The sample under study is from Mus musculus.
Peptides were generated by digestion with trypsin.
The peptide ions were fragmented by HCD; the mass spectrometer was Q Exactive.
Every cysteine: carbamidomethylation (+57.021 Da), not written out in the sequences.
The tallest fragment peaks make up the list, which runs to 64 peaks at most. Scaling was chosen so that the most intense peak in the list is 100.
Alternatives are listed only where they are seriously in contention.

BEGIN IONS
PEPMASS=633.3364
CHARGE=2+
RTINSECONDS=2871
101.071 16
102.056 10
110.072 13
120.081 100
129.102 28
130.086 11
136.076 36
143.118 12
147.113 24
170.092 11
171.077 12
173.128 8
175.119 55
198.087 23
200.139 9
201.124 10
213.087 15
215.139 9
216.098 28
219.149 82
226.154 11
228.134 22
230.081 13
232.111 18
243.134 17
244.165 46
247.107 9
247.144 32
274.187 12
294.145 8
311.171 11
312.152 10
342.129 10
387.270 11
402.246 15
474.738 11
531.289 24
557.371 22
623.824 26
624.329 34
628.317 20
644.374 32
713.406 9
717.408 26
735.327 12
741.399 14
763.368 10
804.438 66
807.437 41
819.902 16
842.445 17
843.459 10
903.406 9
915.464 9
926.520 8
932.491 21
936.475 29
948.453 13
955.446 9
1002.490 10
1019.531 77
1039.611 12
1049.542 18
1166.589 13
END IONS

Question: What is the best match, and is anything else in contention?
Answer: VFSQSCGLLVR, secure

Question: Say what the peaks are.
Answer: 175.119 (y1 +R) | 274.187 (y2 +V) | 387.270 (y3 +L) | 557.371 (y5 +GL) | 717.408 (y6 +C) | 804.438 (y7 +S) | 932.491 (y8 +Q) | 1019.531 (y9 +S) | 1166.589 (y10 +F) | 247.144 (b2 +VF) | 915.464 (y8-17) | 1002.490 (y9-17) | 219.149 (a2) | 624.329 (p-18(2+)) | 198.087 (int(SQ-18)) | 216.098 (int(SQ)) | 101.071 (imm(Q)) | 120.081 (imm(F))